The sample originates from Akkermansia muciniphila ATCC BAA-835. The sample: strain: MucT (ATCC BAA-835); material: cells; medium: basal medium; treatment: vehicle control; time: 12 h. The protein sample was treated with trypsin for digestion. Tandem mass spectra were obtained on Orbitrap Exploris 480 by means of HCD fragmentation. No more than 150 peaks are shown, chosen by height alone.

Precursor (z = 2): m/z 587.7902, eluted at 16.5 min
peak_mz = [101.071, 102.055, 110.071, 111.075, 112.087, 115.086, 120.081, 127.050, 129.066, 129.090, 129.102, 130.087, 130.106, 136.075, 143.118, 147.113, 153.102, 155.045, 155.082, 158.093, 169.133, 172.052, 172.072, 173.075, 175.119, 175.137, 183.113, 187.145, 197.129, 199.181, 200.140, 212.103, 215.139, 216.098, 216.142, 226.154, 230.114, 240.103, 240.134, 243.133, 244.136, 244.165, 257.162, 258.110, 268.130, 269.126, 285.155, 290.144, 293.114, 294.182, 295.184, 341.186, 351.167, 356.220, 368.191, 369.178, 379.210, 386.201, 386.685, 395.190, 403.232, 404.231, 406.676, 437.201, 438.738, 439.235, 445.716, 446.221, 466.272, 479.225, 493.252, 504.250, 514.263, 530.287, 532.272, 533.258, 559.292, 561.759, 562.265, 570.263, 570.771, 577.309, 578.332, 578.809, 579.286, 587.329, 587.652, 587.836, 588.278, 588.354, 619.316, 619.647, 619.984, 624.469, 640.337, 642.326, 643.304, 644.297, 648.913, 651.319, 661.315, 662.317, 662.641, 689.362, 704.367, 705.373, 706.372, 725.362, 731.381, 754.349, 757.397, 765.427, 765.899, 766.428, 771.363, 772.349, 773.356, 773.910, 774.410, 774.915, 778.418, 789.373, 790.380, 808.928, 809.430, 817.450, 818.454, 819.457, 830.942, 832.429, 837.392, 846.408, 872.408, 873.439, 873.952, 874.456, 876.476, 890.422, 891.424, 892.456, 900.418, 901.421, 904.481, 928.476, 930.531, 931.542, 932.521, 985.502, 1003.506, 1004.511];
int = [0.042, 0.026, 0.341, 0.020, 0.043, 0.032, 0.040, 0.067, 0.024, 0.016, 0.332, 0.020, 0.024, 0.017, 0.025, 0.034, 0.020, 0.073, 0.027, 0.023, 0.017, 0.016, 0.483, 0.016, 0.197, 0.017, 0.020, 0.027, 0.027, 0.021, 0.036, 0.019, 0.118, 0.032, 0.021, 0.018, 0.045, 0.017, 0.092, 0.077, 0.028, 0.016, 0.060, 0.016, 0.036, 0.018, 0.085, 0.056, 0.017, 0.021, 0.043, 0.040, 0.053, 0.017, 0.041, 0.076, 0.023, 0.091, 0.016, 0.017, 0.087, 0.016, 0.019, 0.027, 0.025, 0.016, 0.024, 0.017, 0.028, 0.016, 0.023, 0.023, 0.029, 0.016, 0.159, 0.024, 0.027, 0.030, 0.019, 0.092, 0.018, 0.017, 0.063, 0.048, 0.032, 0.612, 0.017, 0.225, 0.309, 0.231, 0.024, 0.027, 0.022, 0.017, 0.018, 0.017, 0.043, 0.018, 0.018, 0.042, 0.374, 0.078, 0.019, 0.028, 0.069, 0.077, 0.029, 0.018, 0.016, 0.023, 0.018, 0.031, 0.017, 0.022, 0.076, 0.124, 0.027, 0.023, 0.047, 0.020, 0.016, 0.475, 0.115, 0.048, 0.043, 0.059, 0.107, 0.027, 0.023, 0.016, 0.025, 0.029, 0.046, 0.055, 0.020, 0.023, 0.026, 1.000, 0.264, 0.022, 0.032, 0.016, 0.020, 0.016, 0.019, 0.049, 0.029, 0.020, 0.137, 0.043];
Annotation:
y7	890.42
b2	172.07
y6	789.37
y5	661.32
y7 iso1	891.42
y1	175.12
y4	532.27
y8	1003.51
b7	772.35
int. IT	215.14
y6 iso1	790.38
b4	386.20
y3	403.23
b3	285.16
y5 iso1	662.32
b4-NH3	369.18
y6-H2O	771.36
b2-NH3	155.05
a3	257.16
y2	290.14
y7-H2O	872.41
int. TQ	230.11
y8 iso1	1004.51
b6	643.30
immonium R-NH3	112.09
immonium Q	101.07
b4-H2O	368.19
b3-NH3	268.13
b5	514.26
int. IT-H2O	197.13
y7-NH3++	437.20
int. IT-CO	187.15
b7 iso1	773.36
immonium E	102.06
y7++	445.72
y1-NH3	158.09
y8-H2O++	493.25
int. IT iso1	216.14
y8-H2O	985.50
int. TQ-H2O	212.10
y6++	395.19
y7++ iso1	446.22
y3 iso1	404.23
int. QE	258.11
b2 iso1	173.08
Proposed peptide: GNITQEELDR
Chance of being right: 0.99
Theoretical neutral mass: 1173.5626 Da
Bond coverage: 8 of 9
From protein: Peptidase M16 domain protein (Amuc_0576, B2UPD6)
Residues: 829-838
Neutral mass: 1173.566 Da
Looks chimeric with: ELIIGDRATGK (2+, m/z 586.83): y1 147.11, b2 243.13, b3 356.22, y7 704.37, y8 817.45, y9 930.53